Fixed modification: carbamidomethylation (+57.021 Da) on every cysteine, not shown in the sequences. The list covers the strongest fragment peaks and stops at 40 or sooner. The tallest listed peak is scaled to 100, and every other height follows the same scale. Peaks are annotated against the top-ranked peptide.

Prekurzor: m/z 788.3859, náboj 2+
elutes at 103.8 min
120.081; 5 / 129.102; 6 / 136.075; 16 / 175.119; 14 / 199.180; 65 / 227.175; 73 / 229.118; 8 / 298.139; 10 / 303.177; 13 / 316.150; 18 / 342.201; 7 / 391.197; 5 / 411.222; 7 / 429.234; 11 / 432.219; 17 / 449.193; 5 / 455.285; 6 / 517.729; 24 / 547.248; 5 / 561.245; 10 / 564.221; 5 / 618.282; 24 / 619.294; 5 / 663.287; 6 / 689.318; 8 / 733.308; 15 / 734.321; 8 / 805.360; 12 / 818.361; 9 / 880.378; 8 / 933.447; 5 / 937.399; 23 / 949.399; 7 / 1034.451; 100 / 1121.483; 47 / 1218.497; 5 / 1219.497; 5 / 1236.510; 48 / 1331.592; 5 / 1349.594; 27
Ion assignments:
1034.451  y9
227.175  b2
199.180  a2
1236.510  y11
1121.483  y10
1349.594  y12
618.282  y5
517.729  y9++
937.399  y8
316.150  internal-IDS
432.219  y3
733.308  y6
175.119  y1
303.177  y2
429.234  internal-LIDS
561.245  y10++
298.139  internal-IDS-H2O
229.118  internal-ID
880.378  y7
342.201  internal-LID
455.285  b4
1219.497  y11-H2O isotope
1218.497  y11-H2O
120.081  Imm-F
547.248  y4
1331.592  y12-H2O
Candidate: ILIDSPGFDADEQR
Assignment confidence: 99%
Other possibilities: -
Modifications: none; Theoretical neutral mass: 1574.7577 Da; Explained intensity: 85%; Backbone bonds with an ion: 12 of 13; Measured neutral mass: 1574.757 Da; Order not shown by the fragments: none

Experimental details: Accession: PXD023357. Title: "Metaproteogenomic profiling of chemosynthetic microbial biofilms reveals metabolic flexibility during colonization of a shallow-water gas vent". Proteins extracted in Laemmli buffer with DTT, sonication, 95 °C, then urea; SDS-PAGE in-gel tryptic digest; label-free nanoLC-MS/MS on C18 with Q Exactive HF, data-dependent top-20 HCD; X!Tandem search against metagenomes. Sample details: organism: microbial mat metagenome (Epsilon- and Gammaproteobacteria); material: filamentous microbial biofilm; setting: shallow-water marine gas vent, about 3 m depth; extract: total protein, Laemmli buffer and urea, in-gel trypsin digest; method: label-free nanoLC-MS/MS, C18, Q Exactive HF, data-dependent acquisition. The proteins were cleaved with trypsin.